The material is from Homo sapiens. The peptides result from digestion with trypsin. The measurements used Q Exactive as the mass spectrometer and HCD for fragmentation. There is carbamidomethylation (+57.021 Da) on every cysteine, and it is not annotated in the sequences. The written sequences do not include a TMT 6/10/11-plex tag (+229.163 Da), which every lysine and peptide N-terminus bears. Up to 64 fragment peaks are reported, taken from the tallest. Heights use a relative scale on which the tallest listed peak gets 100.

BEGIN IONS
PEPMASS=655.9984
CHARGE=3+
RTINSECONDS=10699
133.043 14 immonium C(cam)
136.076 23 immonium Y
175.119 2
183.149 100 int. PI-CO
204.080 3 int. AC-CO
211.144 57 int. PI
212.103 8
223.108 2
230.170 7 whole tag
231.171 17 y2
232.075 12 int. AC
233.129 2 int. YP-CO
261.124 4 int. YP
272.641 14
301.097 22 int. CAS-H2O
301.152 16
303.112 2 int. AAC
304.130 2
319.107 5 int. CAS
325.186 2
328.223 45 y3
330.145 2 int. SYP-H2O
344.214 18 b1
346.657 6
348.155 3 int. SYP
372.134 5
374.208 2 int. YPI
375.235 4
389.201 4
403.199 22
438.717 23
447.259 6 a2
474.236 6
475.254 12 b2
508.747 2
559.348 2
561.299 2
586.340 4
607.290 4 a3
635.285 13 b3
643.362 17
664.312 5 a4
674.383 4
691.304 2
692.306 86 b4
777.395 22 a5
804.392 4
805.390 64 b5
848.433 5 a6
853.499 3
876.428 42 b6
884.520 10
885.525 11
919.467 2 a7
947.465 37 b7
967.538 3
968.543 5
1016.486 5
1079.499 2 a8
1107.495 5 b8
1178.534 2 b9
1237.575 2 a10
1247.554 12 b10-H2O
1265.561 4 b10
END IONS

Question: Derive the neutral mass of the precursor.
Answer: Multiplying (m/z − 1.00728) by 3 gives a neutral mass of 1964.973 Da.

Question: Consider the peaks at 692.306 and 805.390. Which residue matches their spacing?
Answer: Difference 113.084, in line with leucine or isoleucine (L/I) (residue mass 113.084).

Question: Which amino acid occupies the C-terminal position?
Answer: Valine (V)

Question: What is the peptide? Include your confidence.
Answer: NMCGLAACASYPIPLV
Assignment confidence: very high, 99%
Probably co-isolated: EGGLGPLNIPLLADVTR, 3+, precursor 655.38. Ions: y1 175.119, y3 375.235, y5 561.299, b4 586.340, b5 643.362, y6 674.383, b7 853.499, y8 884.520, b8 967.538